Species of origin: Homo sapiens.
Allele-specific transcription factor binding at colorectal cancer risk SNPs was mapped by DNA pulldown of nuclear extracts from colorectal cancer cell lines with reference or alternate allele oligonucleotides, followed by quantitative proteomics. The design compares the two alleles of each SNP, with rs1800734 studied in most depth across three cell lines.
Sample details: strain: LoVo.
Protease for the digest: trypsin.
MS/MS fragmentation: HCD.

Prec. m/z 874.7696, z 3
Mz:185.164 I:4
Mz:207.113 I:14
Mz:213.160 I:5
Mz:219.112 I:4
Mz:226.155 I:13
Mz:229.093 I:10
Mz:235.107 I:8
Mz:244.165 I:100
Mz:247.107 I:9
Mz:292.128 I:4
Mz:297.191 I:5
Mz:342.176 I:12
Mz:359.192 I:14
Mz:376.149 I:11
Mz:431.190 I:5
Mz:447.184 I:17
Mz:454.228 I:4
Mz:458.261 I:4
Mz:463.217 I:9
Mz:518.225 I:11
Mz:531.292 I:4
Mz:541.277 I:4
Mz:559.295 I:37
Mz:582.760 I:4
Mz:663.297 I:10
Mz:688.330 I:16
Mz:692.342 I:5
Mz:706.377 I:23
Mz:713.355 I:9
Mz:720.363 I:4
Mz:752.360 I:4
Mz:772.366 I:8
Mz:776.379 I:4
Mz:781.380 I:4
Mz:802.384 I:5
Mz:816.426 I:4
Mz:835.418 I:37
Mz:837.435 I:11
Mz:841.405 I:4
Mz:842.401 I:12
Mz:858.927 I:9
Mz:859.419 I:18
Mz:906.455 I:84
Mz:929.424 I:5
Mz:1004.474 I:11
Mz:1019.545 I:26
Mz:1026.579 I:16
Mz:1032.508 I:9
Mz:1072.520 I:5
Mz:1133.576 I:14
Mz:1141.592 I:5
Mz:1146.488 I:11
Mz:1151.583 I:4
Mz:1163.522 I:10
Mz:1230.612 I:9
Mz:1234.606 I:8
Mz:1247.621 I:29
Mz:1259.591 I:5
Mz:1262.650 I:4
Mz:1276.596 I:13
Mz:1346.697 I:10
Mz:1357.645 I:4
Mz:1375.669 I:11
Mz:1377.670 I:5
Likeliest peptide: AYGPGLEK(carb)SGC(cam)IVNNLAEFTVDPK, likely; alternatively (carb)-AYGPGLEKSGC(cam)IVNNLAEFTVDPK, unlikely
The peaks do not settle the modification site.
Measured neutral mass: 2621.287 Da
Peak assignments, assuming the first:
244.165 → y2
359.192 → y3
458.261 → y4
706.377 → y6
835.418 → y7
906.455 → y8
1019.545 → y9
1133.576 → y10
1247.621 → y11
1346.697 → y12
235.107 → b2
292.128 → b3
559.295 → b6
688.330 → b7
859.419 → b8
1163.522 → b11
1276.596 → b12
1375.669 → b13
802.384 → b15++
858.927 → b16++
1032.508 → b19++
226.155 → y2-H2O
1230.612 → y11-NH3
541.277 → b6-H2O
842.401 → b8-NH3
929.424 → b9-NH3
1146.488 → b11-NH3
1357.645 → b13-H2O
207.113 → a2
531.292 → a6
185.164 → int(IV-CO)
213.160 → int(IV)
229.093 → int(NN)
342.176 → int(NNL)
463.217 → int(FTVD)